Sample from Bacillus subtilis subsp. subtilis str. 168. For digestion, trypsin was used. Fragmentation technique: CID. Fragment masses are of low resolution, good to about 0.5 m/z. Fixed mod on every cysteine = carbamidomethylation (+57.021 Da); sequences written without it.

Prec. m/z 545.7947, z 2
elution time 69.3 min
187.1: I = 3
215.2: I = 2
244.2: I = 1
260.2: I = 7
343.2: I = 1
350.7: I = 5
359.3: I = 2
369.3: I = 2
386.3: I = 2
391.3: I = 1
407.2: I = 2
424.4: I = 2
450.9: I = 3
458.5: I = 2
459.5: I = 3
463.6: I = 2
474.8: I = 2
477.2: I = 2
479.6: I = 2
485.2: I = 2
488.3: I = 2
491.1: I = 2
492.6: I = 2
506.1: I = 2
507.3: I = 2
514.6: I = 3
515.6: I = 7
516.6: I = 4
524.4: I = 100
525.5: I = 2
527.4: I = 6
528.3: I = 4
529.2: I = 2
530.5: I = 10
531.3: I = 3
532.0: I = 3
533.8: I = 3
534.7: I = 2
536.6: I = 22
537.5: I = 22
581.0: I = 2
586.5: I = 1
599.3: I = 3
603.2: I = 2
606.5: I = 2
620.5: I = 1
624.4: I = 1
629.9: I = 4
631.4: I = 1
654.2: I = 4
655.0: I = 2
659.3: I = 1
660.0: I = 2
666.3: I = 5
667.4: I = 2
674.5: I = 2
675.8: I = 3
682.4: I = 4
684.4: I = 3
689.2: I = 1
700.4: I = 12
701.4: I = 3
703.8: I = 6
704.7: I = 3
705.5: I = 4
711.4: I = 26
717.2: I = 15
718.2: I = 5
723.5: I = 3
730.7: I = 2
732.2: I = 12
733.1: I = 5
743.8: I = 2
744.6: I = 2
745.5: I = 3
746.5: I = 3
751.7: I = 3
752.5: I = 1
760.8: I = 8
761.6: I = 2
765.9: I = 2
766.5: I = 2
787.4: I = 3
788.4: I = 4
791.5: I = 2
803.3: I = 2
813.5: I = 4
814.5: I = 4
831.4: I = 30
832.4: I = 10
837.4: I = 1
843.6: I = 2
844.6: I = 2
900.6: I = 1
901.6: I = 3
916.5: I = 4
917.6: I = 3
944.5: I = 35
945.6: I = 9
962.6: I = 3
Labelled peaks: [(260.2, "y2 +IK"), (705.5, "y6"), (599.3, "b4"), (700.4, "b5 +T"), (831.4, "b6 +M"), (944.5, "b7 +I"), (369.3, "b2-NH3"), (682.4, "b5-H2O"), (813.5, "b6-H2O"), (536.6, "prec-H2O^2"), (701.4, "b5 M+1"), (832.4, "b6 M+1"), (945.6, "b7 M+1")]
Sequences that fit:
  (carb)-WRVNTMIK (0.85)
Modifications: carbamylation on the N-terminus; Mass error: -0.4 ppm; Bonds covered: 5 of 7; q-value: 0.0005; Protein match: Putative adenine deaminase YerA (yerA, O34909); Position in protein: 444-451; Taxon: Bacillus subtilis; Neutral mass: 1089.575 Da